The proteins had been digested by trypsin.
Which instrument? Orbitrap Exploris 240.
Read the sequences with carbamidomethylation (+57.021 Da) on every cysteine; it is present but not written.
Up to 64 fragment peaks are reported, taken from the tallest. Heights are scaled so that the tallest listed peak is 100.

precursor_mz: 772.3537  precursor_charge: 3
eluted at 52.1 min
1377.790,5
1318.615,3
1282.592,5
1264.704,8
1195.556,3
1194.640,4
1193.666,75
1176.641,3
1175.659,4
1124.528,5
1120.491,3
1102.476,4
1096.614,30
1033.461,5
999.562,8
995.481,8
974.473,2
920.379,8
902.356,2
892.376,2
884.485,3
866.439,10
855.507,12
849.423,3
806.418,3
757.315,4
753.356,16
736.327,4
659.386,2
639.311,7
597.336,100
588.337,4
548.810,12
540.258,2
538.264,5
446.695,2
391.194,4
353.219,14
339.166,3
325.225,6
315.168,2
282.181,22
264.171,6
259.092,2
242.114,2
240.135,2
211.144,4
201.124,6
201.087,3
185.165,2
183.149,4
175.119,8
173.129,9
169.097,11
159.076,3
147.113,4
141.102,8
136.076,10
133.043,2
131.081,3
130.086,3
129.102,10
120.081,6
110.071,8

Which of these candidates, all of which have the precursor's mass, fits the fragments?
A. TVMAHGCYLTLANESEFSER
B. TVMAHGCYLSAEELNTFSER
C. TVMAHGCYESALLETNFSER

Answer: B
Matched b and y ion counts: 10 for A, 16 for B and 9 for C.

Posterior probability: 0.99
Fragment assignments: 753.356 is y6+, 136.076 is imm(Y), 866.439 is y7+, 173.129 is a2+, 920.379 is b8+, 175.119 is y1+, 995.481 is y8+, 110.071 is imm(H), 639.311 is y5+, 201.124 is b2+, 120.081 is imm(F), 538.264 is y4+, 1033.461 is b9+, 1124.528 is y9+, 1282.592 is y11+, 757.315 is b7+, 736.327 is y6-NH3+, 1102.476 is b10-H2O+, 391.194 is y3+, 1195.556 is y10+, 1120.491 is b10+, 540.258 is b5+, 133.043 is imm(C(cam))